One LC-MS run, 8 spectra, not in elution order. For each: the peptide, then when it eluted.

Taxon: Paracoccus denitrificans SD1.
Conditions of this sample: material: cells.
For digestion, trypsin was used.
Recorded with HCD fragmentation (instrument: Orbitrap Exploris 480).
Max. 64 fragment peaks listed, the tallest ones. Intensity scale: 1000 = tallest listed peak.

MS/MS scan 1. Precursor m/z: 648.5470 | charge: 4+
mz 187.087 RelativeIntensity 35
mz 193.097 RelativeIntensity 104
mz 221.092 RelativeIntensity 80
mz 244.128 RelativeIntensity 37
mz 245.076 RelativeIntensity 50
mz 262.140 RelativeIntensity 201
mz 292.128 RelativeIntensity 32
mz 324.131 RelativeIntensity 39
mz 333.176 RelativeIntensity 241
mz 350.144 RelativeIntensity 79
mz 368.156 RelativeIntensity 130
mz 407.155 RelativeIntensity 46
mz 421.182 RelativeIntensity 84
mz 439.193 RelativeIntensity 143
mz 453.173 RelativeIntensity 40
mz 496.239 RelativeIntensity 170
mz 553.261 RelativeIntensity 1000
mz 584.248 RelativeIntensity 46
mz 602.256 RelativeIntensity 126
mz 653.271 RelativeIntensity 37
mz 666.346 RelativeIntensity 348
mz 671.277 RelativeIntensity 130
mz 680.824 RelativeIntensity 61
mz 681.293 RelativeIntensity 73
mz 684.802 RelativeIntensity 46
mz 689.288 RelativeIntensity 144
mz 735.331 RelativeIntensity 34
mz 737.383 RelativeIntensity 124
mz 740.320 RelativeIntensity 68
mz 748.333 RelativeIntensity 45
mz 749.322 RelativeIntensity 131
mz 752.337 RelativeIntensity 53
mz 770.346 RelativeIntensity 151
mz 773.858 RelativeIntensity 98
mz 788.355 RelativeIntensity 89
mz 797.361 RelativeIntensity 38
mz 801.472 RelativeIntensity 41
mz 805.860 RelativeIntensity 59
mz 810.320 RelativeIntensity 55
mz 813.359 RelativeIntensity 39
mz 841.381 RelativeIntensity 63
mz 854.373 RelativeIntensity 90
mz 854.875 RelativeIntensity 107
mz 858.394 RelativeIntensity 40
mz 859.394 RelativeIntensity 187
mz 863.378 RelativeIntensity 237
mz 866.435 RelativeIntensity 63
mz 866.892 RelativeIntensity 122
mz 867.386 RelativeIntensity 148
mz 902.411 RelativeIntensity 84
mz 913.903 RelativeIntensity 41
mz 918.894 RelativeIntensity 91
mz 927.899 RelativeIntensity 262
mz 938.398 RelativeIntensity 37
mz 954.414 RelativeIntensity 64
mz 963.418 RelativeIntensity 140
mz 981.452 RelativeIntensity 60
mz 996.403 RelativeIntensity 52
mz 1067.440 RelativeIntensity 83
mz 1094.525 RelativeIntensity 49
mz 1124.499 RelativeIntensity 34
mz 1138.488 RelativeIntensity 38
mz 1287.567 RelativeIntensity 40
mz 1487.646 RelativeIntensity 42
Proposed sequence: ETHAYSVAWADHEIDEALGYADK
Estimated confidence: 0.99
Ion assignments: y5 = 553.261, y6 = 666.346, b16^2+ = 927.899, y3 = 333.176, b15^2+ = 863.378, y2 = 262.140, b8 = 859.394, y4 = 496.239, b7-18 = 770.346, b6 = 689.288, b4 = 439.193, b17^2+ = 963.418, b13^2+ = 749.322, b3 = 368.156, b6-18 = 671.277, b5 = 602.256, y7 = 737.383, y15^2+ = 866.892, b15-18^2+ iso1 = 854.875, int(GY-28) = 193.097, y14^2+ = 773.858, b16-18^2+ = 918.894, b15-18^2+ = 854.373, b7 = 788.355, b4-18 = 421.182, y16^2+ = 902.411, int(GY) = 221.092, b3-18 = 350.144, b13-18^2+ = 740.320, b17-18^2+ = 954.414, b8-18 = 841.381, y12^2+ = 680.824, y9 = 981.452, b14^2+ = 805.860, int(DE) = 245.076, y10 = 1094.525, int(GYAD) = 407.155, b5-18 = 584.248, b12^2+ = 684.802, int(ADHE) = 453.173, int(ADH) = 324.131, y2-18 = 244.128, int(GYA) = 292.128
RT: 87.5 min

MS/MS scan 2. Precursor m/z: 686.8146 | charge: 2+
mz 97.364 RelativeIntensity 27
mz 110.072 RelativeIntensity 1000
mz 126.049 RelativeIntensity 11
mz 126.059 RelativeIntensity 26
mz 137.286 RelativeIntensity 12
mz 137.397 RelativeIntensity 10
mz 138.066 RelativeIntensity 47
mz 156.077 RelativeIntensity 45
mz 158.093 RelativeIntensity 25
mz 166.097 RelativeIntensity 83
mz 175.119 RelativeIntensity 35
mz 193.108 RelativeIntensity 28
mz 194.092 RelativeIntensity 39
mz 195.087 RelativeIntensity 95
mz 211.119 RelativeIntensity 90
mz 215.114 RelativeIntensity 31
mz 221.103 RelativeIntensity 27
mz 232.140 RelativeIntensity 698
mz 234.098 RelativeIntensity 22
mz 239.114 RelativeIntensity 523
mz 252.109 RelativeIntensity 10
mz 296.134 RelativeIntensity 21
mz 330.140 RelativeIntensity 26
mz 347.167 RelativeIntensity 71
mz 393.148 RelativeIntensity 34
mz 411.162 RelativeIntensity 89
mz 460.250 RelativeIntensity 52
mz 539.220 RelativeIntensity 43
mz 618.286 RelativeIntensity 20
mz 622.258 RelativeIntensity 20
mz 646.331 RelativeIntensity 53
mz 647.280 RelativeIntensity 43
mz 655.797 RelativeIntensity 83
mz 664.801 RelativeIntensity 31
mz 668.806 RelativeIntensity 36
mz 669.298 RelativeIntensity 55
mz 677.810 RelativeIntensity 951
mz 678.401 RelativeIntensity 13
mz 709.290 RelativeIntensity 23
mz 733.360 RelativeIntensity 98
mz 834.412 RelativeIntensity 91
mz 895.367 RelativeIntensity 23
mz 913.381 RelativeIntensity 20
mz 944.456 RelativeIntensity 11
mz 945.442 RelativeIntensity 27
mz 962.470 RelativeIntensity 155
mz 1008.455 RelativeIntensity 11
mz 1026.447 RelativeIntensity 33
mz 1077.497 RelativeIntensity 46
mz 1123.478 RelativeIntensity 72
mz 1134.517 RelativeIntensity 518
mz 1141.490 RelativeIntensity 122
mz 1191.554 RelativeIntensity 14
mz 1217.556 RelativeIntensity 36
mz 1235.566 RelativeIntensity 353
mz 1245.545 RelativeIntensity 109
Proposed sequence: HTGDQTSWIDGR
Estimated confidence: 0.99
Ion assignments: H immonium = 110.072, prec-18^2+ = 677.810, y2 = 232.140, b2 = 239.114, y10 = 1134.517, y11 = 1235.566, y8 = 962.470, b10 = 1141.490, y6 = 733.360, y7 = 834.412, a2 = 211.119, b4 = 411.162, b10-18 = 1123.478, y3 = 347.167, y5 = 646.331, y4 = 460.250, y9 = 1077.497, b5 = 539.220, y11-18 = 1217.556, y1 = 175.119, b4-18 = 393.148, y2-17 = 215.114, b2-18 = 221.103, y8-17 = 945.442, y3-17 = 330.140, y1-17 = 158.093, b8-18 = 895.367, b7-18 = 709.290, b3 = 296.134, b8 = 913.381, y11^2+ = 618.286, b6-18 = 622.258, y8-18 = 944.456, b9-18 = 1008.455
RT: 27.8 min

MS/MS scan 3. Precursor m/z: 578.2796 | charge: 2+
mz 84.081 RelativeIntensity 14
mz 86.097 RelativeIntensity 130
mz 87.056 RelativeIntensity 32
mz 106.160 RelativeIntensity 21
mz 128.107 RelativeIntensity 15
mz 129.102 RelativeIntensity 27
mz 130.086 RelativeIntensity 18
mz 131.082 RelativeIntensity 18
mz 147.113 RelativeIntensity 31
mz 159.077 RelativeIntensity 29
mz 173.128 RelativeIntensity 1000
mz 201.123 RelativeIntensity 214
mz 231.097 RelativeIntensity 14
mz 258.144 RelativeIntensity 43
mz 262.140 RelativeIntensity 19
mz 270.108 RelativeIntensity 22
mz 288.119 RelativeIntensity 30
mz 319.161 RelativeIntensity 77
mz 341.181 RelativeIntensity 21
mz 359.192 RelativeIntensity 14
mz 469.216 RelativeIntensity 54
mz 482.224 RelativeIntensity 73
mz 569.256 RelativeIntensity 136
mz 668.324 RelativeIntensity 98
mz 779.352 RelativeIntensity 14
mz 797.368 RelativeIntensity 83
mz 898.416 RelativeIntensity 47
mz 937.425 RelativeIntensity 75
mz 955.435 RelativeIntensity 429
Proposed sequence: SLGTEVSYGDK
Estimated confidence: 0.99
Ion assignments: a2 = 173.128, y9 = 955.435, b2 = 201.123, y5 = 569.256, L/I immonium = 86.097, y6 = 668.324, y7 = 797.368, y3 = 319.161, y9-18 = 937.425, y4 = 482.224, y9-18^2+ = 469.216, y8 = 898.416, b3 = 258.144, y1 = 147.113, int(GTE) = 288.119, int(GT) = 159.077, y1-18 = 129.102, int(GTE-18) = 270.108, b4-18 = 341.181, y2 = 262.140, int(GT-28) = 131.082, y1-17 = 130.086, y7-18 = 779.352, K-17 immonium = 84.081, b4 = 359.192, int(TE) = 231.097
RT: 25.6 min

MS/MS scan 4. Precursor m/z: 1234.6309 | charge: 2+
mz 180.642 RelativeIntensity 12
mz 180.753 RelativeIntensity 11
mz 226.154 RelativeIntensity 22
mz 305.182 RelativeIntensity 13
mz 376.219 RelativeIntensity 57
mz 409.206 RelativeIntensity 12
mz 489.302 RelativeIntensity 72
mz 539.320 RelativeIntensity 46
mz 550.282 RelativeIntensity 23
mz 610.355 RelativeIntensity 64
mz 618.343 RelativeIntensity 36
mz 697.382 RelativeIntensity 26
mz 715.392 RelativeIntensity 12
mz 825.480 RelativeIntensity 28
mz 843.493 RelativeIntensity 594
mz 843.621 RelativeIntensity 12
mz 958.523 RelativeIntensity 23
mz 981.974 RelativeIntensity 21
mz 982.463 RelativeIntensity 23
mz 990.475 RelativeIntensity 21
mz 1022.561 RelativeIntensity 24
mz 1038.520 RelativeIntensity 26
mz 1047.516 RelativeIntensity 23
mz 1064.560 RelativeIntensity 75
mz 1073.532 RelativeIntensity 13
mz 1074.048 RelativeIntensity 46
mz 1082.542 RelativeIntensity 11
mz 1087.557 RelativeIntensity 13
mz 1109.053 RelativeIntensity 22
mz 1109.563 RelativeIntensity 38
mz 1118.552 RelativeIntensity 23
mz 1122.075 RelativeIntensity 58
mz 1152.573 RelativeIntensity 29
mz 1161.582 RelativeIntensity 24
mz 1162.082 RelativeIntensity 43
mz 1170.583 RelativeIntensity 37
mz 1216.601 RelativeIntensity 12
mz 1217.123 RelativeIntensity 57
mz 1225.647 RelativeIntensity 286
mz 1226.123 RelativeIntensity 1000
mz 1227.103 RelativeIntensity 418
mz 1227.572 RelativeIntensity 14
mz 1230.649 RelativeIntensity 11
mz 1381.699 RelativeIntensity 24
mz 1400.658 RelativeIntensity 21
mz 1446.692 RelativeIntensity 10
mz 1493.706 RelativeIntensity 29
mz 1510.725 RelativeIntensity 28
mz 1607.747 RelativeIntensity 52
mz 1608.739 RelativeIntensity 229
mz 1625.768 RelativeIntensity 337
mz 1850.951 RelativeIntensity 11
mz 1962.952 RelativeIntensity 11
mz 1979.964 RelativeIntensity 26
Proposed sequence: QPDILALRDETEEDPKELAASK
Estimated confidence: 0.99
Ion assignments: prec-17^2+ = 1226.123, y8 = 843.493, b14 = 1625.768, b14-17 = 1608.739, y19^2+ = 1064.560, y5 = 489.302, int(PKELAA) = 610.355, y20^2+ = 1122.075, y4 = 376.219, b14-18 = 1607.747, int(PKELA) = 539.320, y21-17^2+ = 1162.082, b20-17^2+ = 1109.563, y21^2+ = 1170.583, y6 = 618.343, b13-17 = 1493.706, b21-18^2+ = 1152.573, y8-18 = 825.480, b13 = 1510.725, b18-17^2+ = 1038.520, b17 = 1979.964, b21^2+ = 1161.582, b9 = 1022.561, b12 = 1381.699, b5-17 = 550.282, y9 = 958.523, b20-18^2+ = 1109.053, int(PK) = 226.154, b17-17^2+ = 981.974, b17^2+ = 990.475, y10 = 1087.557, y3 = 305.182, b19-18^2+ = 1073.532, y11 = 1216.601, b17-17 = 1962.952, b19^2+ = 1082.542, y13 = 1446.692
RT: 55.3 min

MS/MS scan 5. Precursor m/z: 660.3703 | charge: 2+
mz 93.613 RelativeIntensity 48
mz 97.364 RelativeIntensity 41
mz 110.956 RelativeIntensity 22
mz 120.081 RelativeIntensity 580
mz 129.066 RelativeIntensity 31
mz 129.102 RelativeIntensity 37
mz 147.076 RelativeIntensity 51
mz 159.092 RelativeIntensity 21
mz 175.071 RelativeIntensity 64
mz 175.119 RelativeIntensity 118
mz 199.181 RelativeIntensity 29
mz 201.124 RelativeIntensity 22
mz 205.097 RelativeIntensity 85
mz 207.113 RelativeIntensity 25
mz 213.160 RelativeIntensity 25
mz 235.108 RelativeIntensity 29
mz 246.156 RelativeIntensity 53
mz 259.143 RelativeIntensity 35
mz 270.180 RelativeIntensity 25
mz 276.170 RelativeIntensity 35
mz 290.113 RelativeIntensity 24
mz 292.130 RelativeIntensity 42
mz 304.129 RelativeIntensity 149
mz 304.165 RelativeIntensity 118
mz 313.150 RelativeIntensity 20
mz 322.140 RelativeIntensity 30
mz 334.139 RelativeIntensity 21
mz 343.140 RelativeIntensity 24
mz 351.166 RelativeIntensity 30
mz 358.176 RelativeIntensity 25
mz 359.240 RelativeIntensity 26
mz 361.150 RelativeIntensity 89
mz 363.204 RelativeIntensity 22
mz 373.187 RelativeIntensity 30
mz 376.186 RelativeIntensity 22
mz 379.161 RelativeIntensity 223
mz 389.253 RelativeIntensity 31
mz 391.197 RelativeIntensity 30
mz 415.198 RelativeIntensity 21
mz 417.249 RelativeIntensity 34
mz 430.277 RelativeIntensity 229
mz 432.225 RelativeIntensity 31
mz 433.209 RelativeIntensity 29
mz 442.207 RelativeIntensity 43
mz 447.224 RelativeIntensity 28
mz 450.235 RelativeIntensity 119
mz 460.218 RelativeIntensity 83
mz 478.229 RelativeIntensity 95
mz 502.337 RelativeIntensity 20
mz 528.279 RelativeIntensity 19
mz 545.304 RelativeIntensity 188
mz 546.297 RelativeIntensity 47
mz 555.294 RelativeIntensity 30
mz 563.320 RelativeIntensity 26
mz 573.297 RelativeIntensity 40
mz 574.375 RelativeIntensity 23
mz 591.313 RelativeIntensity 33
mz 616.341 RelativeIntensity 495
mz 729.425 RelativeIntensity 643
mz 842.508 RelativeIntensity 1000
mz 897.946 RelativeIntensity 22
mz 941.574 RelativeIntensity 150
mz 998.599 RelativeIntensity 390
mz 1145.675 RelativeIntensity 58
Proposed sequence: SSFGVLLADALAR
Estimated confidence: 0.99
Ion assignments: y8 = 842.508, y7 = 729.425, F immonium = 120.081, y6 = 616.341, y10 = 998.599, y4 = 430.277, b4 = 379.161, y5 = 545.304, y9 = 941.574, b3-18 = 304.129, a5 = 450.235, y1 = 175.119, int(FGV) = 304.165, b5 = 478.229, b4-18 = 361.150, int(FG) = 205.097, b5-18 = 460.218, b2 = 175.071, y11 = 1145.675, y2 = 246.156, a2 = 147.076, int(SFG) = 292.130, b6-18 = 573.297, int(FGVL) = 417.249, b6 = 591.313, int(SFGV) = 391.197, b3 = 322.140, a4 = 351.166, int(SF) = 235.108, y3 = 359.240, a6 = 563.320, int(SF-28) = 207.113, int(VL) = 213.160, int(GVL) = 270.180, y5-17 = 528.279
RT: 99.0 min

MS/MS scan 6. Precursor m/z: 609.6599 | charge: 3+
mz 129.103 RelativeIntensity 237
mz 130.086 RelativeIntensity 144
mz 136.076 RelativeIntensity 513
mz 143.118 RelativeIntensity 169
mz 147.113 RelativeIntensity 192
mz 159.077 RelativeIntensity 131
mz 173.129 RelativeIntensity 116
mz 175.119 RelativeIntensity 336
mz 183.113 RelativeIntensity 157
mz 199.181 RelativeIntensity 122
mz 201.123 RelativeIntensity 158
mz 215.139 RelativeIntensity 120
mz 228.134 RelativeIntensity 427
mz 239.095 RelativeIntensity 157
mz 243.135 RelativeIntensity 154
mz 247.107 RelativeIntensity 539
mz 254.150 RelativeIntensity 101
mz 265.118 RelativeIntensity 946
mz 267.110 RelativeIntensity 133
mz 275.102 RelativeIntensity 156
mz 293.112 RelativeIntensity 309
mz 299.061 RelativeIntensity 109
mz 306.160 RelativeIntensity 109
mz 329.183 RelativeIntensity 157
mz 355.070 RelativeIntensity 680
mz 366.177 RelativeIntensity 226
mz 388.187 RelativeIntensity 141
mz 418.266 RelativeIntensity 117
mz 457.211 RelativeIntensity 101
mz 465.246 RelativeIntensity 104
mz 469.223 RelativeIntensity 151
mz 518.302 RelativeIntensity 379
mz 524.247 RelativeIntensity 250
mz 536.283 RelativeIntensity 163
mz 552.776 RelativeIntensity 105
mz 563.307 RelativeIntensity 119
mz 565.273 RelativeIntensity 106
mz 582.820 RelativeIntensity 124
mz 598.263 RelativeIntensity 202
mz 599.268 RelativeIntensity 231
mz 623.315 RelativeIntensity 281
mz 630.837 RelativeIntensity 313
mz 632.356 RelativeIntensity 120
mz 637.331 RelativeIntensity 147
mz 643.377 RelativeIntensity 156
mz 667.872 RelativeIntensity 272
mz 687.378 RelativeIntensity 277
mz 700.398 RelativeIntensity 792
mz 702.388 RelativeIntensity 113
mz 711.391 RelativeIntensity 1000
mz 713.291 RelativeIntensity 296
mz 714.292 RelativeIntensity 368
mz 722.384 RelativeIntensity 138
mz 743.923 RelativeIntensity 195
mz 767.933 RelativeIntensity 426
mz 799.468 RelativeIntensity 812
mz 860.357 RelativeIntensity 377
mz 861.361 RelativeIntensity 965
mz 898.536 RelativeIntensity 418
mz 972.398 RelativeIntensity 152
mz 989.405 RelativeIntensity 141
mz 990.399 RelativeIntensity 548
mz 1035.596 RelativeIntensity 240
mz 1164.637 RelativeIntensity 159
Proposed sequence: EYLSAVEHVVGPQTGIK
Estimated confidence: 0.99
Ion assignments: y14^2+ = 711.391, a2 = 265.118, y8 = 799.468, y7 = 700.398, Y immonium = 136.076, y15^2+ = 767.933, y9 = 898.536, y10^2+ = 518.302, b2 = 293.112, y13^2+ = 667.872, y10 = 1035.596, y1-18 = 129.103, int(VEH) = 366.177, y1 = 147.113, y11 = 1164.637, y4-17^2+ = 201.123, b2-18 = 275.102, y6 = 643.377, y1-17 = 130.086, b3-18 = 388.187, int(EH) = 267.110, int(SA) = 159.077, y11^2+ = 582.820, y12^2+ = 632.356, y4 = 418.266, y14-18^2+ = 702.388, int(VEHV) = 465.246, int(VGP) = 254.150
Likely interfering peptide: GGLEFDEYMR, 2+, precursor 608.77. Ions: y1 = 175.119, b3 = 228.134, y2 = 306.160, y3 = 469.223, y4 = 598.263, y5 = 713.291, y6 = 860.357, y7 = 989.405
RT: 59.9 min

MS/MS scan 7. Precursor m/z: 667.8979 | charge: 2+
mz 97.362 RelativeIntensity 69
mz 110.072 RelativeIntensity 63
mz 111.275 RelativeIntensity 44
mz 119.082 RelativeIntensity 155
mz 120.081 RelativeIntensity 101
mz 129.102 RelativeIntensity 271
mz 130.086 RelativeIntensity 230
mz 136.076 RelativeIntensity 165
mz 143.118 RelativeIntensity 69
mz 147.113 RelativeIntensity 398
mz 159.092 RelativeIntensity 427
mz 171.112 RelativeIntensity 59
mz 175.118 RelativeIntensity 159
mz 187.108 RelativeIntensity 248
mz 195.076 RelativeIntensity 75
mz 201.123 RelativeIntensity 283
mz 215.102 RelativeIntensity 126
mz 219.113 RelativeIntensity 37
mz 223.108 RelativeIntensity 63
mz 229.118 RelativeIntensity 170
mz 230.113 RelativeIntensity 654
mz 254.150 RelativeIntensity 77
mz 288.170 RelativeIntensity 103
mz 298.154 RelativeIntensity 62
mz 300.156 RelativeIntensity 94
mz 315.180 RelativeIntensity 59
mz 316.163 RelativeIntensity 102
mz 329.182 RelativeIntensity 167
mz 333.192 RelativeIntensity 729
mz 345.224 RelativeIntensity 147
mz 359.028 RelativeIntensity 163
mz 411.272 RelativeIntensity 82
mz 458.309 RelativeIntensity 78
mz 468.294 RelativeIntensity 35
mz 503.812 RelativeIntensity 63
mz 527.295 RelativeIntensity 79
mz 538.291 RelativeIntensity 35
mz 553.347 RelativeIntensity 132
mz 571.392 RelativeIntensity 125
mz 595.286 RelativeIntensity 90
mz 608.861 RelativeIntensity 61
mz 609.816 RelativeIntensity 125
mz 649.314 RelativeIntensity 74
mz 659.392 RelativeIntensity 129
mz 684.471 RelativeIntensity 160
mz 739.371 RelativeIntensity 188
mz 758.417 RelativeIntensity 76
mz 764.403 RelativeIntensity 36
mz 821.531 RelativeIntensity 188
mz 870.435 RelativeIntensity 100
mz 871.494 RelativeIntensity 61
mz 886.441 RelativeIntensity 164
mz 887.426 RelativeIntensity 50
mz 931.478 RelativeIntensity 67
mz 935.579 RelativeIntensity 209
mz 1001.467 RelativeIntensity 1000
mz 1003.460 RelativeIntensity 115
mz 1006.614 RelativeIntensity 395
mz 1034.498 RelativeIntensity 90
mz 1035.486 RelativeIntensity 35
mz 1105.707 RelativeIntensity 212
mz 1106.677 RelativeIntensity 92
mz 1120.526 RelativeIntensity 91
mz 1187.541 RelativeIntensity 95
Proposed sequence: TQVANHLLIGIR
Estimated confidence: 0.99
Ion assignments: b2 = 230.113, y9 = 1006.614, y8 = 935.579, y7 = 821.531, b3 = 329.182, y6 = 684.471, y1 = 175.118, y3 = 345.224, y10^2+ = 553.347, prec-17^2+ = 659.392, y5 = 571.392, y7^2+ = 411.272, y4 = 458.309, H immonium = 110.072, y9^2+ = 503.812, y11-17^2+ = 608.861, b7 = 764.403, y8^2+ = 468.294
Likely interfering peptide: DLAARPDFDWK, 2+, precursor 667.33. Ions: y1 = 147.113, b2 = 229.118, b3 = 300.156, y2 = 333.192, b5 = 527.295, y4 = 595.286, b7 = 739.371, b8 = 886.441, b9 = 1001.467, b10 = 1187.541
RT: 53.2 min

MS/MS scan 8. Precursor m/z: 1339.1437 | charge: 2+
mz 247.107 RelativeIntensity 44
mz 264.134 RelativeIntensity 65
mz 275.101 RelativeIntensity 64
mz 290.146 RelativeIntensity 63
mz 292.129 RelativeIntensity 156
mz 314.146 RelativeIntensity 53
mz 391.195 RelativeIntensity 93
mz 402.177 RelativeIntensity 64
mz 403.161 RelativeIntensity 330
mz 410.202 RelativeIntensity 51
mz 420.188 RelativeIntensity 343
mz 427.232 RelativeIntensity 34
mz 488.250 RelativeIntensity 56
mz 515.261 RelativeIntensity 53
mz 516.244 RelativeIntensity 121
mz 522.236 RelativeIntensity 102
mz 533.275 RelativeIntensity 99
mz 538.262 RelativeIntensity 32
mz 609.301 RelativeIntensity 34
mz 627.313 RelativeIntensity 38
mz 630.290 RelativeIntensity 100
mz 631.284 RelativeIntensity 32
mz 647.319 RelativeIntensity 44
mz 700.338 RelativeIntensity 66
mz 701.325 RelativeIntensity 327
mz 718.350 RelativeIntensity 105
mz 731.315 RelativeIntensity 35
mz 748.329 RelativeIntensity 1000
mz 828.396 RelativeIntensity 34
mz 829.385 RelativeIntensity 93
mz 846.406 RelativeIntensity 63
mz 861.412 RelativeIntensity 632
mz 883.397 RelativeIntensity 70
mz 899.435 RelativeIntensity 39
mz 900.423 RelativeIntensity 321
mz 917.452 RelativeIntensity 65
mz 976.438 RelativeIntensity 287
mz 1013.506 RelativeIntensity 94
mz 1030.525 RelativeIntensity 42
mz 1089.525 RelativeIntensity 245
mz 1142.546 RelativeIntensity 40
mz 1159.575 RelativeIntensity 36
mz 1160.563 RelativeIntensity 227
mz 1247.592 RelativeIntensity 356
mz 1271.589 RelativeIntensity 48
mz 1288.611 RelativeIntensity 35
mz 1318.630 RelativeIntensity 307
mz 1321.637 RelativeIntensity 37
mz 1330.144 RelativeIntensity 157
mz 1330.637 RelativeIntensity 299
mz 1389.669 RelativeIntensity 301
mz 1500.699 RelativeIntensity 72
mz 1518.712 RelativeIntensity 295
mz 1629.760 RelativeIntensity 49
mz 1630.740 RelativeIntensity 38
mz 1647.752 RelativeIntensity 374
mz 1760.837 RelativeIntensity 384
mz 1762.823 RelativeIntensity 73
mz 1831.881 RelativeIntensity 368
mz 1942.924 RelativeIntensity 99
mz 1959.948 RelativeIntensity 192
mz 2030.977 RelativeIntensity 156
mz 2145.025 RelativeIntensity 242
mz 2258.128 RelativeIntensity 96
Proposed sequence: QYQINAQALEEAASALDLPEMTDR
Estimated confidence: 0.99
Ion assignments: y6 = 748.329, y7 = 861.412, y16 = 1760.837, y15 = 1647.752, y17 = 1831.881, y11 = 1247.592, b3 = 420.188, b3-17 = 403.161, b6-17 = 701.325, b8-17 = 900.423, y12 = 1318.630, y13 = 1389.669, prec-17^2+ = 1330.637, y14 = 1518.712, y8 = 976.438, y9 = 1089.525, y20 = 2145.025, y10 = 1160.563, y18 = 1959.948, prec-18^2+ = 1330.144, b2 = 292.129, y19 = 2030.977, b4-17 = 516.244, b6 = 718.350, y4 = 522.236, b5-17 = 630.290, y18-17 = 1942.924, b4 = 533.275, y21 = 2258.128, b9-17 = 1013.506, b7-17 = 829.385, y3 = 391.195, b14-17 = 1500.699, b6-18 = 700.338, a2 = 264.134, b8 = 917.452, b2-17 = 275.101, b3-18 = 402.177, y2 = 290.146, b7 = 846.406, int(NAQ) = 314.146, b4-18 = 515.261, y15-18 = 1629.760, b11-17 = 1271.589, b5 = 647.319, b9 = 1030.525, b10-17 = 1142.546, b8-18 = 899.435, y15-17 = 1630.740, b10 = 1159.575, y6-17 = 731.315, b11 = 1288.611, b7-18 = 828.396, int(QINA) = 427.232
RT: 104.9 min